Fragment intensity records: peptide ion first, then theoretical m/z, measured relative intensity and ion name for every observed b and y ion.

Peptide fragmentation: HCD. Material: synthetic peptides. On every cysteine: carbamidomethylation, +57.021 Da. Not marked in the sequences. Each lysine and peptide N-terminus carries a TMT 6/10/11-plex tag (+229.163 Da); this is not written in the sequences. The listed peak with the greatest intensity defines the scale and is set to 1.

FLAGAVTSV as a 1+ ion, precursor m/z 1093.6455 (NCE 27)
306.166/0.010 y3
377.239/0.210 b1
490.323/0.370 b2
561.360/0.480 b3
604.330/0.010 y7
618.381/0.230 b4
689.418/0.750 b5
717.414/0.050 y8
788.487/1.000 b6
889.534/0.470 b7
976.567/0.220 b8

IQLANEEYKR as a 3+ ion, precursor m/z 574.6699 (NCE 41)
175.119/0.550 y1
266.692/0.030 y2^2
343.254/0.510 b1
348.224/0.240 y3^2
412.745/0.260 y4^2
471.313/1.000 b2
477.266/0.050 y5^2
532.377/0.030 y2
534.288/0.040 y6^2
569.806/0.090 y7^2
584.397/0.530 b3
626.348/0.110 y8^2
655.434/0.340 b4
690.378/0.310 y9^2
695.440/0.080 y3
769.477/0.240 b5
824.483/0.070 y4
898.520/0.130 b6
953.525/0.040 y5
1027.562/0.110 b7
1067.568/0.120 y6
1138.605/0.210 y7
1190.625/0.040 b8
1251.689/0.120 y8
1379.748/0.050 y9

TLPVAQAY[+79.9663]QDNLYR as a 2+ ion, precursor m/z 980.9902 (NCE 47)
175.119/0.380 y1
331.218/1.000 b1
338.182/0.100 y2
444.302/0.440 b2
451.266/0.070 y3
541.355/0.040 b3
565.309/0.340 y4
640.423/0.160 b4
680.336/0.030 y5
711.460/0.070 b5
808.395/0.020 y6
839.519/0.040 b6
910.556/0.020 b7

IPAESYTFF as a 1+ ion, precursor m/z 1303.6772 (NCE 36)
313.155/0.040 y2
343.254/1.000 b1
440.307/0.080 b2
511.344/0.120 b3
640.387/0.270 b4
727.419/0.220 b5
890.482/0.100 b6
961.430/0.010 y8
991.530/0.060 b7
1138.598/0.010 b8

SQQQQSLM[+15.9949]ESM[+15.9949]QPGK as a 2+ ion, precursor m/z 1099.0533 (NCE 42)
317.202/0.220 b1
376.276/0.260 y1
433.297/0.100 y2
445.261/0.250 b2
530.350/1.000 y3
573.319/0.250 b3
658.409/0.050 y4
701.378/0.210 b4
829.437/0.180 b5
916.469/0.140 b6
1029.553/0.080 b7

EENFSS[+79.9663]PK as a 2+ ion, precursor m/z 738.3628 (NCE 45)
359.213/0.510 b1
376.276/0.370 y1
473.328/1.000 y2
488.255/0.480 b2
602.298/0.750 b3
749.367/0.290 b4
836.399/0.120 b5

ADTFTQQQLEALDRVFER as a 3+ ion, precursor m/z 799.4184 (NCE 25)
175.119/0.240 y1
301.207/0.030 b1
353.703/1.000 y5^2
416.234/0.150 b2
451.230/0.010 y3
503.277/0.220 y8^2
517.282/0.020 b3
550.298/0.020 y4
664.350/0.050 b4
765.398/0.070 b5
866.952/0.020 y14^2
893.457/0.060 b6
923.978/0.050 b14^2
940.487/0.030 y15^2
973.513/0.060 b15^2
991.010/0.270 y16^2
1021.515/0.020 b7
1047.047/0.040 b16^2
1048.524/0.080 y17^2
1111.568/0.380 b17^2
1391.700/0.070 b10
1690.849/0.190 b13

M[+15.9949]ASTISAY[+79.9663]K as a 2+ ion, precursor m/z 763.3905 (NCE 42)
376.276/0.900 y1
377.206/0.370 b1
448.243/0.130 b2
535.275/0.090 b3
619.305/0.530 y2
636.322/0.160 b4
690.343/0.640 y3
749.406/0.050 b5
777.375/1.000 y4
890.459/0.360 y5
991.506/0.230 y6
1078.538/0.230 y7
1149.575/0.240 y8

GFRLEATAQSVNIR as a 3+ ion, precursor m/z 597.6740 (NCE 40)
175.119/1.000 y1
287.192/0.060 b1
288.203/0.170 y2
295.684/0.310 b3^2
402.246/0.200 y3
416.748/0.330 b5^2
434.260/0.190 b2
501.314/0.180 y4
502.790/0.210 b7^2
538.309/0.410 b8^2
590.361/0.050 b3
602.338/0.850 b9^2
645.854/0.780 b10^2
695.388/0.150 b11^2
716.405/0.410 y6
752.409/0.260 b12^2
752.915/0.370 y13^2
787.442/0.480 y7
808.952/0.170 b13^2
832.488/0.050 b5
888.490/0.320 y8
959.527/0.310 y9
1075.610/0.070 b8
1088.569/0.150 y10
1201.654/0.120 y11

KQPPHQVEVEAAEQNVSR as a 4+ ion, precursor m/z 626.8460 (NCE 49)
175.119/0.120 y1
262.151/0.060 y2
294.218/0.120 b1^2
349.555/0.050 b5^3
358.247/1.000 b2^2
361.219/0.030 y3
392.241/0.130 b6^3
406.773/0.180 b3^2
425.264/0.010 b7^3
455.300/0.040 b4^2
468.278/0.020 b8^3
475.262/0.050 y4
523.829/0.390 b5^2
587.428/0.080 b1
587.858/0.090 b6^2
603.321/0.070 y5
637.393/0.020 b7^2
701.914/0.020 b8^2
715.487/0.110 b2
732.363/0.050 y6
803.401/0.050 y7
874.438/0.050 y8
1003.480/0.030 y9
1102.549/0.020 y10

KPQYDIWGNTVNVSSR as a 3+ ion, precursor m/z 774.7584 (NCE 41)
175.119/0.180 y1
262.151/0.040 y2
294.218/0.090 b1^2
342.744/0.010 b2^2
349.183/0.050 y3
406.773/0.110 b3^2
448.251/0.060 y4
488.305/0.060 b4^2
545.818/1.000 b5^2
562.294/0.080 y5
587.428/0.260 b1
602.361/0.120 b6^2
661.363/0.090 y6
695.400/0.040 b7^2
723.911/0.070 b8^2
762.410/0.050 y7
780.932/0.040 b9^2
812.539/0.020 b3
831.456/0.020 b10^2
876.453/0.050 y8
933.475/0.260 y9
1074.578/0.020 b15^2
1090.630/0.120 b5
1119.554/0.130 y10
1203.714/0.020 b6
1232.638/0.080 y11
1347.665/0.020 y12
1510.729/0.020 y13
1735.840/0.030 y15

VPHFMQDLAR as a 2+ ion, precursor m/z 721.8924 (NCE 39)
175.119/0.330 y1
246.156/0.050 y2
329.239/0.850 b1
359.240/0.550 y3
421.233/0.030 b5^2
426.291/0.030 b2
474.267/0.050 y4
485.263/0.030 b6^2
509.250/0.140 y8^2
542.776/0.230 b7^2
557.777/0.060 y9^2
563.350/0.130 b3
602.326/0.050 y5
710.419/0.040 b4
733.366/0.180 y6
880.435/0.320 y7
1017.493/0.100 y8
1084.545/0.050 b7
1114.546/1.000 y9
1268.666/0.020 b9

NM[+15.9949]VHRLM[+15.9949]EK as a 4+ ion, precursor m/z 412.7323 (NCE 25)
295.164/0.033 b5^3
332.859/0.022 b6^3
344.213/0.233 b1
353.537/0.167 y6^3
364.192/0.011 b4^2
376.276/0.144 y1
381.870/0.056 b7^3
383.223/0.022 y4^2
386.560/0.033 y7^3
424.885/0.011 b8^3
442.242/0.033 b5^2
461.273/0.200 y5^2
491.249/0.233 b2
505.318/0.144 y2
529.803/1.000 y6^2
579.337/0.089 y7^2
590.317/0.044 b3
765.438/0.022 y4

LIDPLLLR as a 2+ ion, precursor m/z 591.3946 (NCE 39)
175.119/0.260 y1
288.203/0.020 y2
343.254/0.170 b1
401.287/0.020 y3
456.338/0.080 b2
571.365/0.730 b3
611.424/1.000 y5
668.418/0.050 b4
726.451/0.010 y6
781.502/0.090 b5
839.535/0.020 y7
894.586/0.050 b6
1007.670/0.020 b7